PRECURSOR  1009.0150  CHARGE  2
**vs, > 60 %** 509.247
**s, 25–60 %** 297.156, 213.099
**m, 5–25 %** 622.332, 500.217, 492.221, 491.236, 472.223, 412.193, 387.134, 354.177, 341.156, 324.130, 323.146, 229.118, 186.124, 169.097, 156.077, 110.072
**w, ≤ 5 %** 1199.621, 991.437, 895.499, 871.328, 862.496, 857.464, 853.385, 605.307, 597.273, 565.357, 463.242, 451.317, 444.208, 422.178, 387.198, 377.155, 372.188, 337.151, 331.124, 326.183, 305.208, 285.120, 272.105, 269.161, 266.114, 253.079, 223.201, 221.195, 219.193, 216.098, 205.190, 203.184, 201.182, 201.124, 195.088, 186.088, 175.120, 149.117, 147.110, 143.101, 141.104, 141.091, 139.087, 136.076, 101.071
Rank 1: SQDLFQVNDLYENK[iTRAQ8plex], favoured, 75%; something unlisted, outside chance, 25%
Neutral mass: 2016.015 Da
Identified fragments: 101.07: immonium Q, 136.08: immonium Y, 216.10: b2, 331.12: b3, 444.21: b4, 451.32: y1, 565.36: y2, 857.46: y4, 1199.62: y7

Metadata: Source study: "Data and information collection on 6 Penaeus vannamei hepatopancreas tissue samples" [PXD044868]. Species of origin: Penaeus vannamei. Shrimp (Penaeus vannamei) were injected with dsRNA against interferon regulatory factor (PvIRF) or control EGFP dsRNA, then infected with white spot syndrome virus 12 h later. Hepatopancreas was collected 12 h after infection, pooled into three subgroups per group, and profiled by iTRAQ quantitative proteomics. The proteins had been digested by trypsin. Instrument = Q Exactive HF.